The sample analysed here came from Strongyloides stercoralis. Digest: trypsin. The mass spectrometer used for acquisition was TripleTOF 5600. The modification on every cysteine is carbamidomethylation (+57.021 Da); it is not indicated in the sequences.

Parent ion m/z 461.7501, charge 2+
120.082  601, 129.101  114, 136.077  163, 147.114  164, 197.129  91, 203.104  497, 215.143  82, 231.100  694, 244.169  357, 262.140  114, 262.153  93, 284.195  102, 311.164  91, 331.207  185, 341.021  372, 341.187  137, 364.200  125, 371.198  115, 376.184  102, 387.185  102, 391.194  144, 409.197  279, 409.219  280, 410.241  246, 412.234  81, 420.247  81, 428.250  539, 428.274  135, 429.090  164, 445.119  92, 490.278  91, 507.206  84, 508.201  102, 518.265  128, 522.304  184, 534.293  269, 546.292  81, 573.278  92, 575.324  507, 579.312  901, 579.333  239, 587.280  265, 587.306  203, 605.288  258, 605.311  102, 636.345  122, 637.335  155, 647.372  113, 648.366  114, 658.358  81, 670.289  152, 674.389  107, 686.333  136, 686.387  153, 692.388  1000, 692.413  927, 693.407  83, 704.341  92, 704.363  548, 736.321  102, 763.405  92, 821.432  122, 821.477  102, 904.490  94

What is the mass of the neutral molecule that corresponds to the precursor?
921.486 Da. Working: subtract the proton mass 1.00728 from the m/z, then multiply by 2.

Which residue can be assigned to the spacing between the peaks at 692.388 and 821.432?
The interval measures 129.044 and matches glutamate (E), residue mass 129.043.

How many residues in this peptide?
A total of 8 residues.

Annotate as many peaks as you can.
{"120.082": "imm F", "129.101": "y1-18", "147.114": "y1", "203.104": "a2", "231.100": "b2", "262.140": "y2", "284.195": "internal IGL", "376.184": "internal LFD", "391.194": "y3-18", "579.312": "y5", "674.389": "y6-18", "692.388": "y6", "821.432": "y7"}

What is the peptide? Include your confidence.
TEIGLFDK
Match confidence: 95%
Not ruled out: nothing close

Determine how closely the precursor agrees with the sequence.
The expected m/z is 461.7477, making the error +5.3 ppm.

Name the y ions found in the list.
y1, y2, y5, y6 and y7.

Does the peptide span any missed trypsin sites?
None were missed.